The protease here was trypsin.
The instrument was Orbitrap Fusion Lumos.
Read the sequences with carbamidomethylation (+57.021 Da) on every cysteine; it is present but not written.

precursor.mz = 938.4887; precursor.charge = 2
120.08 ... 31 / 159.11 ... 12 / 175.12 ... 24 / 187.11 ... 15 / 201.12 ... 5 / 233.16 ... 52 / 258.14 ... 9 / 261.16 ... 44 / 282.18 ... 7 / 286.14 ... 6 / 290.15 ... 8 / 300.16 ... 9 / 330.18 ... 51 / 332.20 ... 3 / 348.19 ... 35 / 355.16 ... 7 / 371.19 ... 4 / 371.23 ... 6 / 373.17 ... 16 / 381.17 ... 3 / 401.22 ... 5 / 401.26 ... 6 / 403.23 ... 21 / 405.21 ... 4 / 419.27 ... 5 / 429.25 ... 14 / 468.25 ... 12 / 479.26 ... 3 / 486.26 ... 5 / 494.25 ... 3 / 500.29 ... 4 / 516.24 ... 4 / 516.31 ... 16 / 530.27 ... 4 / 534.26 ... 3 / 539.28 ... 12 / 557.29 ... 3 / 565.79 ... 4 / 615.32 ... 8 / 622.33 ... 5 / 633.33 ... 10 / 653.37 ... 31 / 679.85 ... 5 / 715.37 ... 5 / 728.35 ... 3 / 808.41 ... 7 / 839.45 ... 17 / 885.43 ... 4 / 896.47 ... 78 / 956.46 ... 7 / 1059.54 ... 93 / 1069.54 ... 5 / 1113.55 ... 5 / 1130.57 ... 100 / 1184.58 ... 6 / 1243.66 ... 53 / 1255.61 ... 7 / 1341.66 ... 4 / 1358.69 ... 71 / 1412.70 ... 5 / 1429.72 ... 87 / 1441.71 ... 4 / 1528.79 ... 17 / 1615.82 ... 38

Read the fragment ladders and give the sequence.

The neutral mass calculated from the precursor m/z 938.4887 and charge 2+ is 1874.963 Da.

y series (read from the C-terminus; start 19.018, water plus a proton):
y1 175.12: +156.10 = R
y2 290.15: +115.03 = D
y3 403.23: +113.08 = L/I
y4 516.31: +113.08 = L/I
y5 653.37: +137.06 = H
y6 839.45: +186.08 = W
y7 896.47: +57.02 = G
y8 1059.54: +163.07 = Y
y9 1130.57: +71.03 = A
y10 1243.66: +113.09 = L/I
y11 1358.69: +115.03 = D
y12 1429.72: +71.03 = A
y13 1528.79: +99.07 = V
y14 1615.82: +87.03 = S
MH+ - last y ion: 260.15 = a gap (could be F + L/I, in either order)

b series from the N-terminal end, starting value H+ (1.007):
b2 261.16: +260.15 = a gap (could be F + L/I, in either order)
b3 348.19: +87.03 = S
b ion 633.33: +285.14 = a gap (could be E + R, or V + W, in either order)

Result: <gap 260.15>SVADLAYGWHLLDR, incomplete where a mass is shown. I and L are not distinguished.

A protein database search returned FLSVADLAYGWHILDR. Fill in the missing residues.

The gap of 260.15 is FL, calculated 260.152.
Whole peptide: calculated 1874.968 Da, measured 1874.963.

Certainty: 99%
Fragment ions: 120.08: imm(F), 159.11: internal-SV-CO, 175.12: y1+, 187.11: internal-SV, 201.12: internal-LS, 233.16: a2+, 258.14: internal-SVA, 261.16: b2+, 286.14: internal-VAD, 290.15: y2+, 300.16: internal-ADL, 330.18: b3-H2O+, 348.19: b3+, 371.19: internal-ADLA, 371.23: internal-LSVA, 373.17: internal-SVAD, 381.17: internal-GWH, 403.23: y3+, 405.21: internal-LAYG, 429.25: b4-H2O+, 479.26: internal-HILD, 494.25: internal-GWHI, 500.29: b5-H2O+, 516.31: y4+, 530.27: y8++, 565.79: y9++, 615.32: b6-H2O+, 622.33: y10++, 633.33: b6+, 653.37: y5+, 679.85: y11++, 715.37: y12++, 808.41: y14++, 839.45: y6+, 896.47: y7+, 1059.54: y8+, 1113.55: y9-NH3+, 1130.57: y9+, 1243.66: y10+, 1341.66: y11-NH3+, 1358.69: y11+, 1412.70: y12-NH3+, 1429.72: y12+, 1528.79: y13+, 1615.82: y14+